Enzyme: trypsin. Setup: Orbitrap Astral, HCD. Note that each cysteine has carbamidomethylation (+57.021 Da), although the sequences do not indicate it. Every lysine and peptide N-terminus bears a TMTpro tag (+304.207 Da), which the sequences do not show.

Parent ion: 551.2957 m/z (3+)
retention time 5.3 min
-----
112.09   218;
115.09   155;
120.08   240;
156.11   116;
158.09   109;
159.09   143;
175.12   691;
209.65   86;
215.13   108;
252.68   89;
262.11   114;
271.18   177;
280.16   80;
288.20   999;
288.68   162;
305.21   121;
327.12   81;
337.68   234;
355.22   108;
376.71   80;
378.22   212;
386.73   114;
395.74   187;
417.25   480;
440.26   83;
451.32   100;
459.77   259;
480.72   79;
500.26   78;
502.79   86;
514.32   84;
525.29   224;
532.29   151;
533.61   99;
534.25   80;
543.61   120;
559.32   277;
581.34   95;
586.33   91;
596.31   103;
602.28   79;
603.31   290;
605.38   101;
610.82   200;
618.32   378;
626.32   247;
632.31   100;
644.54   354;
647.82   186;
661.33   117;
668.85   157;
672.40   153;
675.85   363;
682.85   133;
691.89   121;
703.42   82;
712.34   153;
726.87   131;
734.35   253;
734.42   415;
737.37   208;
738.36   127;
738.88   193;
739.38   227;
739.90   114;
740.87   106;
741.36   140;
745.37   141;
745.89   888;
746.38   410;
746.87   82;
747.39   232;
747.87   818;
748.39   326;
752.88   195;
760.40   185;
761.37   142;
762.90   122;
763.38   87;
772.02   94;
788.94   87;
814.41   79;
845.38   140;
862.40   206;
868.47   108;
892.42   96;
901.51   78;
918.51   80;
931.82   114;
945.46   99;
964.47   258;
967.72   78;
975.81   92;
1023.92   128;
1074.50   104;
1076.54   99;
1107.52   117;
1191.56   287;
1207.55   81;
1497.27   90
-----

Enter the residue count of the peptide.
Residues: 11.

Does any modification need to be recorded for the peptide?
No.

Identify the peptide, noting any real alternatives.
  RDLTQMADELR: 99%

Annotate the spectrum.
mz,ion
112.09,Imm-R-NH3
158.09,y1-NH3
175.12,y1
271.18,y2-NH3
280.16,b2-NH3^2
288.20,y2
288.68,b2^2
305.21,intact tag
386.73,b4-H2O^2
395.74,b4^2
417.25,y3
459.77,b5^2
525.29,b6^2
559.32,b2-NH3
603.31,y5
618.32,b8^2
672.40,b3-NH3
682.85,b9^2
734.35,y6
739.38,b10^2
845.38,y7-NH3
862.40,y7
901.51,b5-NH3
1076.54,y9
1191.56,y10

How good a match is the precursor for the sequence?
The calculated value is m/z 551.2967, and the resulting error is -1.9 ppm.

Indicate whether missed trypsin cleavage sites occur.
1 missed: after R1.